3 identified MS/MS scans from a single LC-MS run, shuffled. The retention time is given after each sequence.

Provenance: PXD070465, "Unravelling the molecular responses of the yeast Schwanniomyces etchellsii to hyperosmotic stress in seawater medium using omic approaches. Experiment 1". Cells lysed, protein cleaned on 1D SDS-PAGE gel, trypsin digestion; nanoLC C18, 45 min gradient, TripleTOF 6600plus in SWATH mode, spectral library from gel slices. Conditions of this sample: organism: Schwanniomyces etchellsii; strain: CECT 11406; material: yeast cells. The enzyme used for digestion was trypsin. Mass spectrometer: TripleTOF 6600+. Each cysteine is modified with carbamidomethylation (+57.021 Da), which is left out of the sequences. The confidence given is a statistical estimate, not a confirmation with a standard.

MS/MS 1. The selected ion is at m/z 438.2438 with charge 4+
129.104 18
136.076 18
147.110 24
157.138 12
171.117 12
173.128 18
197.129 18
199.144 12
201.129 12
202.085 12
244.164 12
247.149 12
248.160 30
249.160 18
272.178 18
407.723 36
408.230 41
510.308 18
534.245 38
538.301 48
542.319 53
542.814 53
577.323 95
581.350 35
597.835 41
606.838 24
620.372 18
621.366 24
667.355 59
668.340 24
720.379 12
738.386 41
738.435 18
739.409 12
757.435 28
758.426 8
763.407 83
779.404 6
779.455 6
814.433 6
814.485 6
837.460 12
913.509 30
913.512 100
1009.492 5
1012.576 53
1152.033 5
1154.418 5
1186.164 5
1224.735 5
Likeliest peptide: KYFVEAVVGHASTITK [99%]
Peak labels: {"y1-H2O": 129.104, "immonium Y": 136.076, "y1": 147.110, "VV internal": 199.144, "y2": 248.160, "y8^2": 407.723, "a4": 510.308, "b4": 538.301, "y11^2": 542.319, "y12-H2O^2": 597.835, "y12^2": 606.838, "y6": 620.372, "b5": 667.355, "b6-H2O": 720.379, "b6": 738.386, "y7-H2O": 739.409, "y7": 757.435, "y8": 814.433, "b7": 837.460, "y9": 913.509, "y10": 1012.576}
tR = 19.0 min

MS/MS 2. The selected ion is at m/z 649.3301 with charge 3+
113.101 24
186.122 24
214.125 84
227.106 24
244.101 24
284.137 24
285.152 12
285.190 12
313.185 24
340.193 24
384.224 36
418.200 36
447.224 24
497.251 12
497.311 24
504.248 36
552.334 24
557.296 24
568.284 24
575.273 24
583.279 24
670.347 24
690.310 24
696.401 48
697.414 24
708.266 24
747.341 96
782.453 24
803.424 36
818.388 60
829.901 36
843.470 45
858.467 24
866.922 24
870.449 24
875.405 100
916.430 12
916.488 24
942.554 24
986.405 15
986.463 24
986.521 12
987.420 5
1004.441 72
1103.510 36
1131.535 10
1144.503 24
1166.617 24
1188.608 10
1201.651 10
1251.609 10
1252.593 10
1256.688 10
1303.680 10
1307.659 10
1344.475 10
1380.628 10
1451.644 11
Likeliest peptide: NVVAIAAGFVEGAGWGDNAK [99%]
Peak labels: {"a2": 186.122, "a3": 285.190, "b3": 313.185, "b4": 384.224, "y4": 447.224, "b5": 497.311, "y5": 504.248, "y6": 690.310, "b8": 696.401, "y7": 747.341, "y8": 818.388, "b9": 843.470, "y18^2": 866.922, "y9": 875.405, "y19^2": 916.488, "b10": 942.554, "y10-NH3": 987.420, "y10": 1004.441, "y11": 1103.510, "b14": 1256.688}
tR = 36.2 min

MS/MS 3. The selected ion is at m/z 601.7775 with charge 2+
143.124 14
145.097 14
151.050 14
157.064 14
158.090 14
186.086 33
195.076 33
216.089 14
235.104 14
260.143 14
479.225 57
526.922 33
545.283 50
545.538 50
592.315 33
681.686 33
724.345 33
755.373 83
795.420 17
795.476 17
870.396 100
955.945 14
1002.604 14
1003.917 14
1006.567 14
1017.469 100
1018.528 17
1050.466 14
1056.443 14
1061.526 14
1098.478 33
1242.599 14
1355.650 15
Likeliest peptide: NAFDYIMNSK [99%]
Peak labels: {"a2": 158.090, "b2": 186.086, "y4": 479.225, "y5": 592.315, "y6": 755.373, "y7": 870.396, "y8": 1017.469, "b9": 1056.443}
tR = 24.0 min